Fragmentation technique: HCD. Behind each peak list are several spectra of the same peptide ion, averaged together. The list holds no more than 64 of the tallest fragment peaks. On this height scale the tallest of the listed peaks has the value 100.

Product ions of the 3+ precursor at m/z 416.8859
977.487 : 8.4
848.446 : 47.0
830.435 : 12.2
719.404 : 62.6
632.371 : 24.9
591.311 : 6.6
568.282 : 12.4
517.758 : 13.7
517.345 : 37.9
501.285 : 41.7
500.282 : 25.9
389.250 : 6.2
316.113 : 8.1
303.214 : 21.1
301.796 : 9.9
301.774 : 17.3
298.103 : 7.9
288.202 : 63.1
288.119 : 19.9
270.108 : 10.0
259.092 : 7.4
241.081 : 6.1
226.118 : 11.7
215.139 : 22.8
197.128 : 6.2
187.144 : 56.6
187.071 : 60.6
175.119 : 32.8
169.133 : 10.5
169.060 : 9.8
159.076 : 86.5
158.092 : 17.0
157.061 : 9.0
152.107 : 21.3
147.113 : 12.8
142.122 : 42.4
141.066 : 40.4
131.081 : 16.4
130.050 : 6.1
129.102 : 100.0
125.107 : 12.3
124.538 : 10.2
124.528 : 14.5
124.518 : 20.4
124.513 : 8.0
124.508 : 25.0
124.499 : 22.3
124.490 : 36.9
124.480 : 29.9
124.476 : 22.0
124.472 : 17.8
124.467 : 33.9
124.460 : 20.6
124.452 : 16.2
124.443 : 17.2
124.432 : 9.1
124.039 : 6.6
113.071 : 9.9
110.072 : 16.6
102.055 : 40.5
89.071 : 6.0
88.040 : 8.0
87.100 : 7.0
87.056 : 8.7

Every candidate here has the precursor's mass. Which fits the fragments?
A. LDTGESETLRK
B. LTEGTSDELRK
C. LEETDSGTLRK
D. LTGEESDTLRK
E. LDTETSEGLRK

Candidate D. In terms of matched b and y ions, the counts are 5 for A, 7 for B, 5 for C, 10 for D and 4 for E.

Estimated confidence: near certain, 99%
Ions assigned: 147.113 [y1] | 303.214 [y2] | 517.345 [y4] | 632.371 [y5] | 719.404 [y6] | 848.446 [y7] | 977.487 [y8] | 517.758 [y9²⁺] | 568.282 [y10²⁺] | 215.139 [b2] | 129.102 [y1-H2O] | 830.435 [y7-H2O] | 197.128 [b2-H2O] | 187.144 [a2] | 270.108 [int. TGE-H2O] | 288.119 [int. TGE] | 298.103 [int. GEE-H2O] | 316.113 [int. GEE] | 88.040 [imm(D)] | 102.055 [imm(E)]